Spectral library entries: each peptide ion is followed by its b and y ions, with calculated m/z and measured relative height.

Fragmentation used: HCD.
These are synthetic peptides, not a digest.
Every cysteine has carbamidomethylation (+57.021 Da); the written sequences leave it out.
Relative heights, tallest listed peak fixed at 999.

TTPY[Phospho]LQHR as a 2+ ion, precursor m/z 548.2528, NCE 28
447.205	999 (y6 2+)
893.403	340 (y6)
203.103	60 (b2)
497.729	50 (y7 2+)
553.320	30 (y4)
796.350	30 (y5)
312.178	20 (y2)
440.236	10 (y3)

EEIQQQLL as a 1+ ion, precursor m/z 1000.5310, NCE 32
259.092	999 (b2)
372.177	490 (b3)
500.235	470 (b4)
628.294	440 (b5)
756.352	420 (b6)
245.186	240 (y2)
501.303	140 (y4)
869.436	140 (b7)
373.245	120 (y3)
132.102	90 (y1)
629.362	70 (y5)

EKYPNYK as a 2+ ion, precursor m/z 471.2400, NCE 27
521.272	999 (y4)
684.335	872 (y5)
421.208	200 (b3)
147.113	164 (y1)
310.176	164 (y2)
406.719	145 (y6 2+)
424.219	127 (y3)
258.145	73 (b2)
795.367	54 (b6)
342.671	36 (y5 2+)
632.304	36 (b5)
812.430	18 (y6)

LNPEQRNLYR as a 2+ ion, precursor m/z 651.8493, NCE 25
425.238	999 (y6 2+)
175.119	650 (y1)
538.286	650 (y8 2+)
1128.580	445 (b9)
228.134	265 (b2)
595.307	144 (y9 2+)
565.309	108 (y4)
338.182	72 (y2)
738.389	72 (b6)
849.469	60 (y6)
965.516	60 (b8)
1075.564	48 (y8)
852.432	36 (b7)

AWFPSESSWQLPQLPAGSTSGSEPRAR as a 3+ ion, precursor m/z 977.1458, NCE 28
1263.123	999 (y24 2+)
805.916	552 (y16 2+)
258.124	447 (b2)
1336.657	224 (y25 2+)
1019.527	194 (y19 2+)
926.487	179 (y18 2+)
1106.559	179 (y21 2+)
636.818	164 (y13 2+)
1214.596	164 (y23 2+)
862.458	134 (y17 2+)
1063.043	104 (y20 2+)
1171.080	89 (y22 2+)
499.310	60 (y4)
175.119	45 (y1)
405.192	45 (b3)
693.360	45 (y14 2+)
1104.539	45 (y11)
1272.629	45 (y13)
524.263	30 (y10 2+)
960.486	30 (y9)

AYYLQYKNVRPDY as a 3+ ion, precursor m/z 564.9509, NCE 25
729.872	999 (y11 2+)
648.341	180 (y10 2+)
235.108	120 (b2)
811.404	120 (y12 2+)
591.799	50 (y9 2+)
649.330	30 (y5)
763.373	30 (y6)
394.161	20 (y3)
398.171	20 (b3)
527.769	20 (y8 2+)
550.262	10 (y4)
1054.532	10 (y8)

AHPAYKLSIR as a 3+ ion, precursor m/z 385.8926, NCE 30
209.103	999 (b2)
474.287	669 (y8 2+)
488.319	649 (y4)
375.235	519 (y3)
779.477	460 (y6)
616.414	310 (y5)
850.515	290 (y7)
175.119	140 (y1)
425.761	120 (y7 2+)
377.193	80 (b4)
390.242	80 (y6 2+)
288.203	60 (y2)
308.711	50 (y5 2+)
540.257	30 (b5)
244.663	20 (y4 2+)
306.156	20 (b3)

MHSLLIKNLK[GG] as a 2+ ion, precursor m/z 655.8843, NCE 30
269.107	999 (b2)
1042.662	500 (y8)
261.156	300 (y1)
616.378	270 (y4)
590.364	220 (y9 2+)
729.462	220 (y5)
356.139	210 (b3)
842.546	170 (y6)
955.630	140 (y7)
488.283	130 (y3)
374.240	120 (y2)
582.307	120 (b5)
695.391	110 (b6)
1050.613	100 (b9)
469.223	70 (b4)
937.529	30 (b8)

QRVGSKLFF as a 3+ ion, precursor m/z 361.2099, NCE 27
166.086	999 (y1)
313.155	310 (y2)
528.289	295 (b5)
285.167	155 (b2)
441.257	127 (b4)
477.282	127 (y8 2+)
656.384	127 (b6)
458.772	113 (b8 2+)
385.238	84 (b7 2+)
641.366	84 (y5)
698.387	70 (y6)
554.334	56 (y4)
769.468	42 (b7)
143.087	14 (b2 2+)

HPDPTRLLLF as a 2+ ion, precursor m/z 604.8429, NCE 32
859.540	999 (y7)
1071.620	490 (y9)
235.119	320 (b2)
974.567	220 (y8)
536.313	150 (y9 2+)
166.086	100 (y1)
522.303	100 (b9 2+)
350.146	90 (b3)
430.274	60 (y7 2+)
465.761	60 (b8 2+)
279.170	50 (y2)
762.487	20 (y6)
930.516	20 (b8)
409.219	10 (b7 2+)

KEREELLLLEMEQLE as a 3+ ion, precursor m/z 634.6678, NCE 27
821.429	999 (b13 2+)
627.359	569 (b10 2+)
148.060	539 (y1)
757.400	470 (b12 2+)
692.879	410 (b11 2+)
261.145	400 (y2)
877.971	220 (b14 2+)
562.837	140 (b9 2+)
506.295	120 (b8 2+)
1011.583	70 (b8)
898.499	50 (b7)
1124.667	50 (b9)
449.753	40 (b7 2+)
785.415	40 (b6)
1253.710	40 (b10)
389.203	20 (y3)
672.331	10 (b5)

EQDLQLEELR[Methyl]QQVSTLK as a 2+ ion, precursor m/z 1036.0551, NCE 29
849.991	999 (y14 2+)
448.277	899 (y4)
260.197	390 (y2)
1344.748	380 (y11)
1457.832	370 (y12)
361.245	360 (y3)
1623.834	350 (b13)
547.345	300 (y5)
373.135	280 (b3)
812.420	280 (b13 2+)
147.113	270 (y1)
971.534	270 (y16 2+)
1215.706	270 (y10)
1086.663	260 (y9)
973.579	250 (y8)
907.505	220 (y15 2+)
1268.648	220 (b10)
614.278	200 (b5)
762.886	180 (b12 2+)
856.405	180 (b7)
1585.891	180 (y13)
1710.866	180 (b14)
486.219	170 (b4)
793.449	170 (y13 2+)
963.002	160 (b16 2+)
1524.765	160 (b12)
258.108	150 (b2)
727.362	140 (b6)
729.420	140 (y12 2+)
1811.913	120 (b15)
675.404	100 (y6)
985.447	100 (b8)
1924.997	100 (b16)
1396.707	60 (b11)
855.936	50 (b14 2+)
906.460	50 (b15 2+)
1098.531	40 (b9)
1814.002	40 (y15)